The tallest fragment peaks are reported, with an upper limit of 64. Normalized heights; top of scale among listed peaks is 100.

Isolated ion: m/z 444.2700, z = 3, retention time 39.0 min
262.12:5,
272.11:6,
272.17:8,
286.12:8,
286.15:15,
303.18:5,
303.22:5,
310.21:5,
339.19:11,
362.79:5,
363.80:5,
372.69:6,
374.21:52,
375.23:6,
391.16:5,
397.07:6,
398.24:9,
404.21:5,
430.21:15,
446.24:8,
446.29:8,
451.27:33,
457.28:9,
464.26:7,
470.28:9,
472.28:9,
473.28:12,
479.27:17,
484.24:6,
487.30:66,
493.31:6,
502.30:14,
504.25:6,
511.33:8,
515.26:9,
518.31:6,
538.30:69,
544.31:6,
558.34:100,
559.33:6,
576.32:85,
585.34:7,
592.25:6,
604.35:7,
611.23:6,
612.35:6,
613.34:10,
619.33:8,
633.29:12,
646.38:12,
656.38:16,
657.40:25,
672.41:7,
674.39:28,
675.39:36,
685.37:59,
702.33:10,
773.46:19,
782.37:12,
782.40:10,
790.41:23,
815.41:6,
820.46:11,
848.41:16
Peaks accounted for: 303.18 is y2 +QR, 374.21 is y3 +A, 487.30 is y4 +L, 558.34 is y5 +A, 657.40 is y6 +V, 820.46 is y7 +Y, 398.24 is b4, 511.33 is b5 +L, 674.39 is b6 +Y, 773.46 is b7 +V, 286.15 is y2-NH3, 470.28 is y4-NH3, 493.31 is b5-H2O, 656.38 is b6-H2O, 473.28 is internal PLYV, 502.30 is internal KPLY
Best hit: ATKPLYVALAQR (99%)
PTMs: none; Elemental formula: C61H103N17O16; Precursor error: +8.5 ppm; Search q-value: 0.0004; Observed mass: 1329.788 Da; Termini: one end was not made by the enzyme; Stretches of unproven order: A1-P4, Q11-R12

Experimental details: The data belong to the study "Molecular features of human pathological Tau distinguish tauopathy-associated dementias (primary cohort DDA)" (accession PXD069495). Taxonomy: Homo sapiens. The sample: material: cerebral cortex; clinical group: Alzheimer disease; extract: sarkosyl-insoluble fraction. Digestion of the proteins employed trypsin. The experiment used timsTOF Pro as its mass spectrometer.